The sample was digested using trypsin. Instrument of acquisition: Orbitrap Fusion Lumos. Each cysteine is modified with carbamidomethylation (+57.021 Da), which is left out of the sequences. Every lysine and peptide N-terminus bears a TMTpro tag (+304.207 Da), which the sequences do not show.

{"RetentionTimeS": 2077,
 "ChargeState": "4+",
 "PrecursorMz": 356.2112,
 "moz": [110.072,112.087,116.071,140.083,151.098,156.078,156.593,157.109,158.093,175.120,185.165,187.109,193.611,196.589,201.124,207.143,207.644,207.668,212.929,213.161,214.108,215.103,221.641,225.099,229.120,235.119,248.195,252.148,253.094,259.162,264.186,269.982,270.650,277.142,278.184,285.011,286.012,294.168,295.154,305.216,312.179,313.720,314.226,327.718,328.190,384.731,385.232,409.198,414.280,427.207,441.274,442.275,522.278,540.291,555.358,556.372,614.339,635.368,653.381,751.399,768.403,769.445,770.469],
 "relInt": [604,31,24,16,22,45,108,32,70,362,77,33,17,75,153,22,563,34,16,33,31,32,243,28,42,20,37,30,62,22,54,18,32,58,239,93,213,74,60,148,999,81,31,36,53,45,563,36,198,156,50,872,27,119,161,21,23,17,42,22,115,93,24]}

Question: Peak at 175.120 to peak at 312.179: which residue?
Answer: The gap comes to 137.059. The residue that fits is histidine (H), residue mass 137.059.

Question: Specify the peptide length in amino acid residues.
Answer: Number of residues: 9.

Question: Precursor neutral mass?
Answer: 1420.816 Da, calculated as (m/z − 1.00728) × 4.

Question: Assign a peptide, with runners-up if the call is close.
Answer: HLVDLLDHR
How sure: 99%

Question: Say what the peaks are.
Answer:
110.07 → imm. H
112.09 → imm. R-NH3
156.59 → y(2)++
157.11 → y(1)-H2O+
158.09 → y(1)-NH3+
175.12 → y(1)+
185.17 → internal-LV-CO
187.11 → internal-VD-CO
201.12 → internal-DL-CO
213.16 → internal-LV
214.11 → y(3)++
215.10 → internal-VD
221.64 → b(1)++
225.10 → internal-DH-CO
229.12 → internal-DL
253.09 → internal-DH
270.65 → y(4)++
278.18 → b(2)++
294.17 → y(2)-H2O+
295.15 → y(2)-NH3+
305.22 → whole tag
312.18 → y(2)+
327.72 → b(3)++
328.19 → internal-LVD
385.23 → b(4)++
409.20 → y(3)-H2O+
414.28 → a(1)+
427.21 → y(3)+
441.27 → internal-LVDL
442.28 → b(1)+
522.28 → y(4)-H2O+
540.29 → y(4)+
555.36 → b(2)+
635.37 → y(5)-H2O+
653.38 → y(5)+
768.40 → y(6)+

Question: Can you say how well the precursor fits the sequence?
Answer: The theoretical m/z is 356.2101, which gives an error of +3.2 ppm.